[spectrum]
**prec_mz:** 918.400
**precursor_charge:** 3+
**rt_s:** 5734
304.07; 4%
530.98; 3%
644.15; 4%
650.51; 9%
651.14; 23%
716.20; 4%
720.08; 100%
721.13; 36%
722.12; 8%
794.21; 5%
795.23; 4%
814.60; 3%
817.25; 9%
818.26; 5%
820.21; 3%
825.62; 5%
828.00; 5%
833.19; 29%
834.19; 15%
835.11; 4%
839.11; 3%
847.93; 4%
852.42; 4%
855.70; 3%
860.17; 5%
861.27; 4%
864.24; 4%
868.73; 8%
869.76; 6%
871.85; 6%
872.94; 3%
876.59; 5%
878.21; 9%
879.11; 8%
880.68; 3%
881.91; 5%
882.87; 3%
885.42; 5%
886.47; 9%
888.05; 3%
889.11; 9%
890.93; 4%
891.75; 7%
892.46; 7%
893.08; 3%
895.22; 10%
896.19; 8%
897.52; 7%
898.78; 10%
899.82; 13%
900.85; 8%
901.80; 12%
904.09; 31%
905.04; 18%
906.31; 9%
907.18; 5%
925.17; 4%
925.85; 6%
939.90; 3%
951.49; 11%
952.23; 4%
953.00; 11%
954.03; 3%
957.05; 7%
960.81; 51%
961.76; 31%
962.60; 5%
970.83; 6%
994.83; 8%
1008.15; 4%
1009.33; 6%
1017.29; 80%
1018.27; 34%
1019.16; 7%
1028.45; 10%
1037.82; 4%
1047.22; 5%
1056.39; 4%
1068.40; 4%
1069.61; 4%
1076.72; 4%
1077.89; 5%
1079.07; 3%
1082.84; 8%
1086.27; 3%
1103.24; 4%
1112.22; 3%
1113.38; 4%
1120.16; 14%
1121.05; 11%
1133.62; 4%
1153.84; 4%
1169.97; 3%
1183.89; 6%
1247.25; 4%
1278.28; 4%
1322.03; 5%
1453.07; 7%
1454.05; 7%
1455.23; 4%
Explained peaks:
| m/z | ion |
|---|---|
| 304.07 | y2 |
| 720.08 | y6 |
| 833.19 | y7 |
| 904.09 | y8 |
| 1017.29 | y9 |
| 650.51 | y11++ |
| 716.20 | y12++ |
| 817.25 | y14++ |
| 898.78 | y15++ |
| 1037.82 | y17++ |
| 794.21 | b7 |
| 1120.16 | b9 |
| 925.17 | b15++ |
| 960.81 | b16++ |
| 721.13 | y6 isotope |
| 834.19 | y7 isotope |
| 905.04 | y8 isotope |
| 1018.27 | y9 isotope |
| 1121.05 | b9 isotope |
Possible sequences:
1. DQSSFNDYYSDMPWLALPFGDER - confident
Mods: none; Intensity explained: 49%; Observed mass: 2752.178 Da

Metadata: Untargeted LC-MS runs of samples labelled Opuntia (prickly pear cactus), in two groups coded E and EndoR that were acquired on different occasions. Proteins were proteolysed with trypsin. Fragmented using CID. Low-resolution MS/MS; allow 0.5 m/z on fragment masses.